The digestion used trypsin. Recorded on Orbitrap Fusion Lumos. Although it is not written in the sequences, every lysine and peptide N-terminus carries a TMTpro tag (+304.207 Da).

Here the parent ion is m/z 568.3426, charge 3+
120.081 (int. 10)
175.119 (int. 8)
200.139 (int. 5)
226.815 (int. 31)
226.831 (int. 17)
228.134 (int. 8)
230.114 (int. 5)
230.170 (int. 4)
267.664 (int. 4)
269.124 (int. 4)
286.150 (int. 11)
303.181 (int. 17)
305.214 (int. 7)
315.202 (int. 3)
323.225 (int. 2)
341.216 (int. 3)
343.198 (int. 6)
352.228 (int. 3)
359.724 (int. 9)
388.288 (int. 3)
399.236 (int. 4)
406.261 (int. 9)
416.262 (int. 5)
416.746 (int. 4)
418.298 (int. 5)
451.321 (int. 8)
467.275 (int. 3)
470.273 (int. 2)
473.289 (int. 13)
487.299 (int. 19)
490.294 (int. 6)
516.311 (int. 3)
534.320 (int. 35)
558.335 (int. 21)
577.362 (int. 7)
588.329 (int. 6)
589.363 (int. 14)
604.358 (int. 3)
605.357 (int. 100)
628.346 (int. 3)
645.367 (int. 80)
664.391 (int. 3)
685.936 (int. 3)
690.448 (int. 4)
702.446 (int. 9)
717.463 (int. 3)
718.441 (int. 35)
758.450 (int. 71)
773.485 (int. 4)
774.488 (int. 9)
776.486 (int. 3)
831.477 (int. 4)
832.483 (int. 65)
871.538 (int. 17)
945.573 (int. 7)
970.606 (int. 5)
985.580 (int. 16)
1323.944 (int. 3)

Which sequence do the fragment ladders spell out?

The neutral mass calculated from the precursor m/z 568.3426 and charge 3+ is 1702.006 Da.

y series | from C-terminus | start H2O + H+ (19.018):
y1 175.119: +156.101 = R
y3 416.262: +241.143 = a gap that may be L/I + Q (this step gives no order)
y4 487.299: +71.037 = A
y5 558.335: +71.036 = A
y6 645.367: +87.032 = S
y7 758.450: +113.083 = L/I
y8 871.538: +113.088 = L/I
y9 985.580: +114.042 = N
How far from the last y ion to MH+? 717.43 = an unresolved gap

Beginning at a proton (1.007), read the b ions from the N-terminus:
b1 406.261: +405.254 = T with the terminal +304.21
b2 534.320: +128.059 = Q
b3 605.357: +71.037 = A
b4 718.441: +113.084 = L/I
b5 832.483: +114.042 = N
b6 945.573: +113.090 = L/I

Reading, N- to C-terminus: TQALNLLSAA<241.143>R (unresolved stretches are given as masses). L stands for leucine or isoleucine, which have the same mass.

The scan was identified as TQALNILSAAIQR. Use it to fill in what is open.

IQ accounts for the 241.143 gap (calc. 241.143).
Whole peptide: calculated 1702.006 Da, measured 1702.006.

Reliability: very strong, 99%
Explained peaks:
175.119	y1
200.139	int LN-CO
228.134	int LN
230.114	int SAA
286.150	y2-NH3
305.214	cleaved tag
341.216	int LNI
343.198	int LSAA
399.236	y3-NH3
406.261	b1
416.262	y3
470.273	y4-NH3
487.299	y4
516.311	b2-H2O
534.320	b2
558.335	y5
577.362	a3
588.329	b3-NH3
605.357	b3
628.346	y6-NH3
645.367	y6
690.448	a4
718.441	b4
758.450	y7
832.483	b5
871.538	y8
945.573	b6
985.580	y9